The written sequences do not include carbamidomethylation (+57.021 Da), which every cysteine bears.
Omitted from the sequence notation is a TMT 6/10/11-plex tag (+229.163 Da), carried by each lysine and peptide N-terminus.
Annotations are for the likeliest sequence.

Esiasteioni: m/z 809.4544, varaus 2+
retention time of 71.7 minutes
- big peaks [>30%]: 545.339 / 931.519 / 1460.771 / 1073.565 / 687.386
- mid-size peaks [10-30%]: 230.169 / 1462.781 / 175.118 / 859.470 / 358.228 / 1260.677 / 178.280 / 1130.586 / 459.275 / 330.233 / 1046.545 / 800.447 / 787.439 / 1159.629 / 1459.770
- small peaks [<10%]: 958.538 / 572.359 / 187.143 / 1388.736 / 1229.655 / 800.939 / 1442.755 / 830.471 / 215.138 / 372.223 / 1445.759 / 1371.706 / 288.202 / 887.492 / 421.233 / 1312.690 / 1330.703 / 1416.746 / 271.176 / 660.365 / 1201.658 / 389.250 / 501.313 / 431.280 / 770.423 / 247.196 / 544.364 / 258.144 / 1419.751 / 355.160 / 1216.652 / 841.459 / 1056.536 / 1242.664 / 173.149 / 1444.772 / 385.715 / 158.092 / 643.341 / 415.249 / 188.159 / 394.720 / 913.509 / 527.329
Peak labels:
175.118	y1
288.202	y2
389.250	y3
545.339	y5
660.365	y6
830.471	y8
931.519	y9
1046.545	y10
1159.629	y11
1260.677	y12
358.228	b1
459.275	b2
572.359	b3
687.386	b4
859.470	b6
958.538	b7
1073.565	b8
1130.586	b9
1229.655	b10
1330.703	b11
158.092	y1-NH3
271.176	y2-NH3
372.223	y3-NH3
527.329	y5-H2O
643.341	y6-NH3
913.509	y9-H2O
1242.664	y12-H2O
770.423	b5-H2O
841.459	b6-H2O
1056.536	b8-NH3
1312.690	b11-H2O
330.233	a1
431.280	a2
544.364	a3
1201.658	a10
800.447	precursor-H2O^2
800.939	precursor-NH3^2
187.143	internal-TL-CO
215.138	internal-TL
258.144	internal-GVT
230.169	cleaved tag
Best match: QTLDTAVDGVTIR
Chance of being right: 99%
Molecular formula: C66[13C]4H121N18[15N]O24; Mass error: +0.4 ppm; Intensity explained: 75%; Backbone bonds with an ion: 12 of 12; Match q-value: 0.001; Protein: Inter-alpha-trypsin inhibitor heavy chain H1 (ITIH1, A0A8I3Q1V1); Observed mass: 1616.894 Da; Stretches of unproven order: none

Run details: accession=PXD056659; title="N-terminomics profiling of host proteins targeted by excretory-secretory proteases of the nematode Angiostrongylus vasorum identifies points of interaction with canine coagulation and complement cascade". Species in the dataset: Canis lupus familiaris and Angiostrongylus vasorum. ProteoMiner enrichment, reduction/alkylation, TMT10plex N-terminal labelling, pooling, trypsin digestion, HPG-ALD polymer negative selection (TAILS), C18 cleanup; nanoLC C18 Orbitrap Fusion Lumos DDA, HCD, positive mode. The sample: material: serum; health: healthy; tmt channels: Angiostrongylus vasorum ESP-treated and PBS control, 5 dogs each; extract: post-polymer N-terminal peptides (TAILS). The protease used was trypsin. Measured on Orbitrap Fusion Lumos (HCD).